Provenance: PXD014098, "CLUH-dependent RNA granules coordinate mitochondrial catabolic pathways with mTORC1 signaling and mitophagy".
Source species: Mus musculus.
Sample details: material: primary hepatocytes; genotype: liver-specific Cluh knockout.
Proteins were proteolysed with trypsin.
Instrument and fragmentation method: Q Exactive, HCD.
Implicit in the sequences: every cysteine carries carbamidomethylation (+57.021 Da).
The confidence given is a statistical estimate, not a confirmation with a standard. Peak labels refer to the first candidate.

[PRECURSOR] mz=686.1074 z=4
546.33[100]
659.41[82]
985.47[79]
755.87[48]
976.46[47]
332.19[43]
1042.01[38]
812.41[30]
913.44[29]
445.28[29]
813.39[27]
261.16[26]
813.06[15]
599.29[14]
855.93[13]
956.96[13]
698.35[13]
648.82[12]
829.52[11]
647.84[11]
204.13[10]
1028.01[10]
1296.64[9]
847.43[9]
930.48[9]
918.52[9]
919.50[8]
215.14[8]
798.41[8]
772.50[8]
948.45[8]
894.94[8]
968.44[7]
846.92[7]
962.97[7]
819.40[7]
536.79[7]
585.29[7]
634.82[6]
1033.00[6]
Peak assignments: 204.13 y2 +GK; 261.16 y3 +G; 332.19 y4 +A; 445.28 y5 +I; 546.33 y6 +T; 659.41 y7 +I; 829.52 y9 +GL; 599.29 b11(2+); 1296.64 b12 +V; 648.82 b12(2+); 698.35 b13(2+) +V; 755.87 b14(2+) +D; 812.41 b15(2+) +I; 855.93 b16(2+) +S; 913.44 b17(2+) +D; 956.96 b18(2+) +S; 985.47 b19(2+) +G; 1042.01 b20(2+) +L; 846.92 b16-18(2+); 948.45 b18-17(2+); 976.46 b19-18(2+); 1033.00 b20-18(2+); 215.14 internal IT; 847.43 b16-18(2+) iso1
Rank 1: SADTQSISRNHVVDISDSGLITIAGGK
Est. probability: 99%
Theoretical neutral mass: 2740.3992 Da; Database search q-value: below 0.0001; Source protein: Glycerol-3-phosphate dehydrogenase, mitochondrial (Gpd2, Q64521); Protein positions: 410-436; Taxon: Mus musculus; Observed mass: 2740.400 Da; Stretches of unproven order: S1-H11, G26-K27